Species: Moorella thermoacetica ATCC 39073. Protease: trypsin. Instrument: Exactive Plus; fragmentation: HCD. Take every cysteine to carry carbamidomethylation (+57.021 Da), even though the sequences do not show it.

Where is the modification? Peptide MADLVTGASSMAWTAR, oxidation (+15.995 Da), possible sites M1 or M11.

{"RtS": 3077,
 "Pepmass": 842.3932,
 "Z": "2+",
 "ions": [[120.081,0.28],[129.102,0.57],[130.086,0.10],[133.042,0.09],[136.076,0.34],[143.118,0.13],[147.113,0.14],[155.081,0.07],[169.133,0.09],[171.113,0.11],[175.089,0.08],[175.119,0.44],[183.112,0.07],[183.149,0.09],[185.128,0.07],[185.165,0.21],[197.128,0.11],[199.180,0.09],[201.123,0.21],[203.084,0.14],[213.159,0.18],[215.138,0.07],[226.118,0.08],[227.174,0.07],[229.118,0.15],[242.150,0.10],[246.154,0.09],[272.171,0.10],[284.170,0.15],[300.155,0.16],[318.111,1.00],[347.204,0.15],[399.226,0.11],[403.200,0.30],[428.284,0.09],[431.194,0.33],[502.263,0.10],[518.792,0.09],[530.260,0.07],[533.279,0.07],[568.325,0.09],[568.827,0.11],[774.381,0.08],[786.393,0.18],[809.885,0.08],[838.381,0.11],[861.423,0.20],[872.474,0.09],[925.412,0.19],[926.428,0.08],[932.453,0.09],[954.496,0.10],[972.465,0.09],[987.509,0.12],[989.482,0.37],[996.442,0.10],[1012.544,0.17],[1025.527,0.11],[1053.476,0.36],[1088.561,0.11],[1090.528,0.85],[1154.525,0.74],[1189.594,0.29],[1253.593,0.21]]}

Putting the modification on M11 matches b3+ at 318.111, y10+ at 1053.476 and y11+ at 1154.525; putting it on M1 does not. Site = M11; peptide = MADLVTGASSM[Oxidation]AWTAR.

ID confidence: 0.99
What each peak is: 175.089 -> a2+; 175.119 -> y1+; 203.084 -> b2+; 246.154 -> y2+; 300.155 -> int ADL; 318.111 -> b3+; 347.204 -> y3+; 403.200 -> a4+; 431.194 -> b4+; 530.260 -> b5+; 533.279 -> y4+; 774.381 -> y7-CH4SO+; 838.381 -> y7+; 861.423 -> y8-CH4SO+; 925.412 -> y8+; 932.453 -> y9-CH4SO+; 989.482 -> y10-CH4SO+; 996.442 -> y9+; 1053.476 -> y10+; 1090.528 -> y11-CH4SO+; 1154.525 -> y11+; 1189.594 -> y12-CH4SO+; 1253.593 -> y12+